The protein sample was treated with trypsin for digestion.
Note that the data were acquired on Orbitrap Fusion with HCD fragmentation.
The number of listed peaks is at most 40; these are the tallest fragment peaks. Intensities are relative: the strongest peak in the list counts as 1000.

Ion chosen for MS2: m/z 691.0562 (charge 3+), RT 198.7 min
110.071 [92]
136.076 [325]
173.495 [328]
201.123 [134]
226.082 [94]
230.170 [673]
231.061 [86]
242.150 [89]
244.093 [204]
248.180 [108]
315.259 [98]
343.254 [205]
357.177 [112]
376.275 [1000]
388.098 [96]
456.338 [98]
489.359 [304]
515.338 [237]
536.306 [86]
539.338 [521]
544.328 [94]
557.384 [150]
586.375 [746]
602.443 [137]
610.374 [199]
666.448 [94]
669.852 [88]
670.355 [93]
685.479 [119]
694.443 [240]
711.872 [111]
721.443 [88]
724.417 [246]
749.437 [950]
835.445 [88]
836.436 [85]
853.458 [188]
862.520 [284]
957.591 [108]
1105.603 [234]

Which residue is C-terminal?
Lysine [K].

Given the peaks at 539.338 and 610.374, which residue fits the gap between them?
The spacing comes out at 71.036. That corresponds to alanine (A), residue mass 71.037.

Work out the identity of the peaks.
376.275 (y1+ +K(+229.16)), 539.338 (y2+ +Y), 610.374 (y3+ +A), 724.417 (y4+ +N), 853.458 (y5+ +E), 343.254 (b1+ +(+229.16)-I), 515.338 (b3+ +TA), 586.375 (b4+ +A), 749.437 (b5+ +Y), 862.520 (b6+ +L), 1105.603 (b8+ +QD), 835.445 (y5-H2O+), 836.436 (y5-NH3+), 315.259 (a1+), 721.443 (a5+), 242.150 (internal LQ), 244.093 (internal QD), 357.177 (internal LQD), 136.076 (immonium Y), 230.170 (whole tag)

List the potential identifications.
(+229.16)-ITAAYLQDIENAYK(+229.16)
Match confidence: 99%

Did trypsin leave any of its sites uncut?
Missed cleavages: none.

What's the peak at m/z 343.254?
The peak at m/z 343.254 is assigned to b1+, which represents the first residue (I), charge 1+.